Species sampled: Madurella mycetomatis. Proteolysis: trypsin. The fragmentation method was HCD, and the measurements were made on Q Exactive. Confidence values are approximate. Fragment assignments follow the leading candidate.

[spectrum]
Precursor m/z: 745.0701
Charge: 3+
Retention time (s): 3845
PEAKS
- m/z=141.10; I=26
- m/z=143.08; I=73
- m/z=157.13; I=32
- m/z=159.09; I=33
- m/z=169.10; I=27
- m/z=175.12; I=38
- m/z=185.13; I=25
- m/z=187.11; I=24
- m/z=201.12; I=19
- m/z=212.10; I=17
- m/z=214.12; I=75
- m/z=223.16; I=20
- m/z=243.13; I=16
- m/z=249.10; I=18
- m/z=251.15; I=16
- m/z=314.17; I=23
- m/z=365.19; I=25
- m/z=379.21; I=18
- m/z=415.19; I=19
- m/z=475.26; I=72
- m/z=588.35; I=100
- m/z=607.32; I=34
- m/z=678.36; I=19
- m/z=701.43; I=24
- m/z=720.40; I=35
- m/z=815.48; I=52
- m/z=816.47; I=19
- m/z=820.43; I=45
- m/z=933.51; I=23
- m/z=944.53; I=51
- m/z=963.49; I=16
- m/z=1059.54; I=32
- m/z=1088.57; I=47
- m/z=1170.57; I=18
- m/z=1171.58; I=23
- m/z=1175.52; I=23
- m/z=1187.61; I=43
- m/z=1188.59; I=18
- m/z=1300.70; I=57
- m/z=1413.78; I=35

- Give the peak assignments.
  175.12: y1; 475.26: y4; 588.35: y5; 701.43: y6; 815.48: y7; 944.53: y8; 1059.54: y9; 1187.61: y10; 1300.70: y11; 1413.78: y12; 143.08: b2; 214.12: b3; 820.43: b8; 933.51: b9; 1170.57: y10-NH3; 157.13: internal-AL-CO; 185.13: internal-AL; 201.12: internal-LS; 223.16: internal-HI-CO; 243.13: internal-LE; 251.15: internal-HI; 314.17: internal-ALE; 365.19: internal-VQH; 379.21: internal-QHI; 1171.58: y10-NH3 isotope

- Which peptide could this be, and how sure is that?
  1) AAALEVQHIIQDENLLSNVR (prob. 99%)

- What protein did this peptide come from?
  Aminotransferase YodT (MMYC01_200099, A0A150ASM3), residues 337 to 356.

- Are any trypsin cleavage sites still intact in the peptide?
  No, none.

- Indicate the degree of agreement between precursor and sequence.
  Calc. m/z 745.0694, error +1.0 ppm.